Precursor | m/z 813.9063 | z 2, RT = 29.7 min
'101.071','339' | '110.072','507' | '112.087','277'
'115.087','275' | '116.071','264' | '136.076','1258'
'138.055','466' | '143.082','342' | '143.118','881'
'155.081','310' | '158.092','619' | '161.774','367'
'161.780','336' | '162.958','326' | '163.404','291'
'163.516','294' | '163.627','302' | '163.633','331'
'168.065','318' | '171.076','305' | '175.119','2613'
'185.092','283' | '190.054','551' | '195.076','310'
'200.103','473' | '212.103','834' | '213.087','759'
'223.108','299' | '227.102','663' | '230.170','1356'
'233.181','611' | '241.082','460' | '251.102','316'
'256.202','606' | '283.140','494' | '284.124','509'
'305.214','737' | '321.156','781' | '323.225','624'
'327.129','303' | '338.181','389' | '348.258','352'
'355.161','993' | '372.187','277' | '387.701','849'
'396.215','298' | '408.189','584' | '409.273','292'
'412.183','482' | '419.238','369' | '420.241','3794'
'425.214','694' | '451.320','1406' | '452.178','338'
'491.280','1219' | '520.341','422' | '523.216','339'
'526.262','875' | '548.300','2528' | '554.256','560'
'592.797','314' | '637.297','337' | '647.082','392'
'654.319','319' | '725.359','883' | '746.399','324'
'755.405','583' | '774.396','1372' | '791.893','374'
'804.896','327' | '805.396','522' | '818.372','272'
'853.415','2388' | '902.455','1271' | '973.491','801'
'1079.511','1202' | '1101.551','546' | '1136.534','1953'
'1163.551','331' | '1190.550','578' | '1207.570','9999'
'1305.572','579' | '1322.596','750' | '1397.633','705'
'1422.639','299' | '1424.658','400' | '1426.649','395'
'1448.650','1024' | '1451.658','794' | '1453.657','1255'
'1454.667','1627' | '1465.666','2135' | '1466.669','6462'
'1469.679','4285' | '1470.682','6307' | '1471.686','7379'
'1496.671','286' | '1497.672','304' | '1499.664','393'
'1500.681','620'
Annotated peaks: y(1) +R 175.119, y(2) +Y 338.181, y(3) +S 425.214, y(4) +T 526.262, y(5) +Q 654.319, y(6) +A 725.359, y(7) +Q 853.415, y(9) +PE 1079.511, y(10) +G 1136.534, y(11) +A 1207.570, b(1) +(tmtpro)-D 420.241, b(2) +A 491.280, b(3) +G 548.300, b(5) +PE 774.396, b(6) +Q 902.455, b(7) +A 973.491, b(8) +Q 1101.551, y(1)-17 158.092, y(2)-17 321.156, y(3)-17 408.189, y(5)-17 637.297, y(11)-17 1190.550, a(5) 746.399, parent-18(2+) 804.896, parent-17(2+) 805.396, internal GPE 284.124, internal PEQ 355.161, internal GPEQ 412.183, internal PEQAQ 554.256, Q immonium 101.071, R-17 immonium 112.087, Y immonium 136.076, intact tag 305.214
Best hit: (tmtpro)-DAGPEQAQTSYR
Match confidence: 99%
PTMs: a TMTpro tag on the N-terminus
Elemental formula: C62[13C]7H108N18[15N]2O25
Intensity explained: 42%
Backbone bonds with an ion: 10 of 11
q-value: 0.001
From protein: Voltage-dependent calcium channel beta subunit-associated regulatory protein (CBARP, Q8N350)
Species: Homo sapiens
Observed mass: 1625.798 Da
Residues the ladder does not order: P4-E5

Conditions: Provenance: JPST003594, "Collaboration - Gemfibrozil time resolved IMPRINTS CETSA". Sample from Homo sapiens. Conditions of this sample: strain: PC3; fraction: 17. Proteins were cut into peptides with trypsin. Fragment spectra were generated by HCD and measured on Q Exactive.